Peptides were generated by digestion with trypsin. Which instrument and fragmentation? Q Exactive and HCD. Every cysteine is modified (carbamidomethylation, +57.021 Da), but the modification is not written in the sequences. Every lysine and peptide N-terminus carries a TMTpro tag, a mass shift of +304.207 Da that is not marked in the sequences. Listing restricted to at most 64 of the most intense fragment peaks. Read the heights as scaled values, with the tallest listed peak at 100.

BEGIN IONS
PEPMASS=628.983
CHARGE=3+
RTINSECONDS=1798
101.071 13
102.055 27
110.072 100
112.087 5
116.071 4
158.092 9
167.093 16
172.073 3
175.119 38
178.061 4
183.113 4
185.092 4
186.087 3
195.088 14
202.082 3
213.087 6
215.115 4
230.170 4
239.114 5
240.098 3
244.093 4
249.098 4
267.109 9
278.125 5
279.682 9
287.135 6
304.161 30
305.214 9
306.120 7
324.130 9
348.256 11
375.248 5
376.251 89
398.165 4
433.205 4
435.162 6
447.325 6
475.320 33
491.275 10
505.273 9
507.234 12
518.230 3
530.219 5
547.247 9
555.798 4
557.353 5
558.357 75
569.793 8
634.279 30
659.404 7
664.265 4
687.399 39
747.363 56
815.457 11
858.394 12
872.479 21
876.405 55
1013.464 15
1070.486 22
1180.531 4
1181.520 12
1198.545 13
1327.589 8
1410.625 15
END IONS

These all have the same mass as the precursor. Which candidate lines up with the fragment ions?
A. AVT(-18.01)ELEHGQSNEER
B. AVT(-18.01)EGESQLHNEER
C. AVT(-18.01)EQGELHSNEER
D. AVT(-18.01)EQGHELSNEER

Which one? D, AVT(-18.01)EQGHELSNEER.

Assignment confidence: 0.90
Assignments:
175.119  y1
304.161  y2
433.205  y3
547.247  y4
634.279  y5
747.363  y6
876.405  y7
1013.464  y8
507.234  y8 2+
1070.486  y9
1198.545  y10
1327.589  y11
1410.625  y12
376.251  b1
475.320  b2
558.357  b3
687.399  b4
815.457  b5
872.479  b6
505.273  b7 2+
569.793  b8 2+
158.092  y1-NH3
287.135  y2-NH3
530.219  y4-NH3
858.394  y7-H2O
1180.531  y10-H2O
1181.520  y10-NH3
348.256  a1
447.325  a2
659.404  a4
167.093  internal GH-CO
183.113  internal VT(-18.01)
185.092  internal T(-18.01)E-CO
186.087  internal QG
195.088  internal GH
202.082  internal SN
213.087  internal T(-18.01)E
239.114  internal HE-CO
244.093  internal NE
249.098  internal HE-H2O
267.109  internal HE
306.120  internal GHE-H2O
324.130  internal GHE
398.165  internal T(-18.01)EQG
101.071  imm. Q
102.055  imm. E
110.072  imm. H
112.087  imm. R-NH3
305.214  whole tag